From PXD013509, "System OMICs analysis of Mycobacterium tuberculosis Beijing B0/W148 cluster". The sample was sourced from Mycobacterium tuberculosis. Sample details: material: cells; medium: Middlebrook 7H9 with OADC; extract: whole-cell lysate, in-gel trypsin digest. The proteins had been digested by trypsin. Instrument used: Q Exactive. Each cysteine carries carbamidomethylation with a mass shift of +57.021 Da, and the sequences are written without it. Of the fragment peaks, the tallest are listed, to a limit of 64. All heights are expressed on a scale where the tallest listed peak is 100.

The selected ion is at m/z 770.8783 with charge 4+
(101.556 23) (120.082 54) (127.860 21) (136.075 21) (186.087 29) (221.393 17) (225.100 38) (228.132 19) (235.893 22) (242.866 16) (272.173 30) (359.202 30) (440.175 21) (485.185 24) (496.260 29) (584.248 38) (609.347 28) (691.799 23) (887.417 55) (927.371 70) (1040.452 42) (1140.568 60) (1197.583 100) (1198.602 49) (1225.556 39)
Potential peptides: {"SHMEVLDDLNAIGFANGVGPGVYDIHSPR": "90%"}
PTMs: none; Chemical formula: C135H206N38O43S; Calculated monoisotopic mass: 3079.4822 Da; Share of listed intensity explained: 73%; Bond coverage: 12 of 28; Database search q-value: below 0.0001; Protein: 5-methyltetrahydropteroyltriglutamate--homocysteine methyltransferase (metE, P9WK07); Taxon: Mycobacterium tuberculosis
Fragment assignments: [(120.082, "imm F"), (136.075, "imm Y"), (186.087, "internal NA"), (225.100, "b(2)"), (228.132, "internal LN"), (272.173, "y(2)"), (359.202, "y(3)"), (485.185, "b(4)"), (496.260, "y(4)"), (584.248, "b(5)"), (609.347, "y(5)"), (927.371, "b(8)"), (1040.452, "b(9)"), (1140.568, "y(10)"), (1197.583, "y(11)"), (1225.556, "b(11)")]